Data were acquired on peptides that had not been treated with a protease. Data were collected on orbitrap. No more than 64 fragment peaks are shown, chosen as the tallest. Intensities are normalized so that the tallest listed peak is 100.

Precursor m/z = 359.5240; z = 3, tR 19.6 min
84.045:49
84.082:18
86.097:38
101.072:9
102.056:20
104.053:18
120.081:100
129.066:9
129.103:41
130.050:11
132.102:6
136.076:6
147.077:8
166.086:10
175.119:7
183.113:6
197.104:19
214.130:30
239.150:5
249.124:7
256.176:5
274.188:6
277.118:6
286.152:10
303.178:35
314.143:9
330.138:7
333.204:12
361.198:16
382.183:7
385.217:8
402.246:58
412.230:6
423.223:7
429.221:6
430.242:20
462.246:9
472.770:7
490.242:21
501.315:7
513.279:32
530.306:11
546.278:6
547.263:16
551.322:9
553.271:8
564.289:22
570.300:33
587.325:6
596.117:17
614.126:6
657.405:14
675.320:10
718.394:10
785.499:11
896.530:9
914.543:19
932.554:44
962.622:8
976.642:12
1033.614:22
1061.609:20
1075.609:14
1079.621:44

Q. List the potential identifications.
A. GRFEGQVRQ, high, 99%

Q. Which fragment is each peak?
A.
imm(E-H2O): 84.045
imm(Q): 101.072
imm(E): 102.056
imm(F): 120.081
y1-H2O: 129.066
y1-NH3: 130.050
y1: 147.077
b2-NH3: 197.104
b2: 214.130
internal-FE-CO: 249.124
internal-VR: 256.176
internal-FE: 277.118
y2-NH3: 286.152
y2: 303.178
a3: 333.204
b3: 361.198
y3-NH3: 385.217
y3: 402.246
a4: 462.246
b4: 490.242
y4-NH3: 513.279
y4: 530.306
b5: 547.263
y5-NH3: 570.300
y5: 587.325
b6: 675.320